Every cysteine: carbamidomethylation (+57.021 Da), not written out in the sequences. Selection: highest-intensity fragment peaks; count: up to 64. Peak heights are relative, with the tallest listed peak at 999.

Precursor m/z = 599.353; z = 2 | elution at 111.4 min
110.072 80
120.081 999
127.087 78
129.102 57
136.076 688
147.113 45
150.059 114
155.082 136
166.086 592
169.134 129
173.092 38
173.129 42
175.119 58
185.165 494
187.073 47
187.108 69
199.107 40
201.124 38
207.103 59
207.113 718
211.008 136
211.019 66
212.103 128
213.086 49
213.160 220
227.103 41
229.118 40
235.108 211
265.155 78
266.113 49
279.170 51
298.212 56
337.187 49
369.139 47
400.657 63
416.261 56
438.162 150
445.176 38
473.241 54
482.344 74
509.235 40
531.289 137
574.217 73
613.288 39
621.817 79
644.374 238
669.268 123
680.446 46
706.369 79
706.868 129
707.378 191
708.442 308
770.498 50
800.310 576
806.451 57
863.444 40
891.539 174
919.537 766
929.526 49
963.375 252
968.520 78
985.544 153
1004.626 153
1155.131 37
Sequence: IVIRPEPNLF, 0.99
Elemental formula: C57H92N14O14 | Calculated monoisotopic mass: 1196.6917 Da | Matched intensity: 40% | Cleavages seen: 5 of 9 | Taxon: Homo sapiens | Observed mass: 1196.691 Da | Cleavage: one end was not made by the enzyme | Residues the ladder does not order: I1-V2, I3-R4, P5-E6, P7-N8
Fragment assignments: 120.081 -> imm F | 166.086 -> y1 | 185.165 -> a2 | 213.160 -> b2 | 279.170 -> y2 | 473.241 -> y4-NH3 | 482.344 -> b4 | 680.446 -> a6 | 708.442 -> b6 | 891.539 -> a8 | 919.537 -> b8 | 968.520 -> y8-NH3 | 985.544 -> y8

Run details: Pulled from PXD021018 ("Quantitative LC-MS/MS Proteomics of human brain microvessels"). The analysed material came from Homo sapiens. Conditions of this sample: material: brain microvessels; extract: tryptic peptides (FASP). The proteins had been digested by trypsin. Instrument and fragmentation method: Q Exactive HF, HCD.